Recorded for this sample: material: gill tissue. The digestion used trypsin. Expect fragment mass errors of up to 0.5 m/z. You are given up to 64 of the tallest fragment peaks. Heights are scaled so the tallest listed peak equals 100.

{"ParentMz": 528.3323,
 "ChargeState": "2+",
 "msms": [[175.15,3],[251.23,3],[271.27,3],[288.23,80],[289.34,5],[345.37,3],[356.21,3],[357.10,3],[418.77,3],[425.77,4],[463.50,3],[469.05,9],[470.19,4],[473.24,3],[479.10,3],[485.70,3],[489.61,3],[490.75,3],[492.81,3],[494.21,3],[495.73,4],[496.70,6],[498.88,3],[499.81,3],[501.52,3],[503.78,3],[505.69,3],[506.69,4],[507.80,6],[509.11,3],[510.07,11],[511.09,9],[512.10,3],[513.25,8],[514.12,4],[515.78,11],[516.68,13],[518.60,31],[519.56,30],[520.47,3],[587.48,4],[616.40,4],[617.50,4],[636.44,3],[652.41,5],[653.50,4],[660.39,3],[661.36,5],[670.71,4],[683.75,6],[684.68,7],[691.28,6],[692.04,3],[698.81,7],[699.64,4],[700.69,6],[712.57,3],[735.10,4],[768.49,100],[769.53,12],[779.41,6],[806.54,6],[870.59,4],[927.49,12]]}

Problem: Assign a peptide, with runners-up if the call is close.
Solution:
* KGGIIAIDLR | 99%

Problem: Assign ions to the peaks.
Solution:
m/z 768.49: b8
m/z 288.23: y2
m/z 769.53: b8 M+1
m/z 927.49: y9
m/z 469.05: b5
m/z 587.48: y5
m/z 870.59: y8
m/z 636.44: b7-NH3
m/z 175.15: y1
m/z 356.21: b4

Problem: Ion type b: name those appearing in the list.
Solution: b4, b5 and b8.

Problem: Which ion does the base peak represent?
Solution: For m/z 768.49, the assignment is b8: the first 8 residues (KGGIIAID), charge 1+.

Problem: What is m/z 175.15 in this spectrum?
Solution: That peak, m/z 175.15, is y1: the last residue (R), charge 1+.

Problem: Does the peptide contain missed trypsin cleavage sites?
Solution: 1 left uncut: after K1.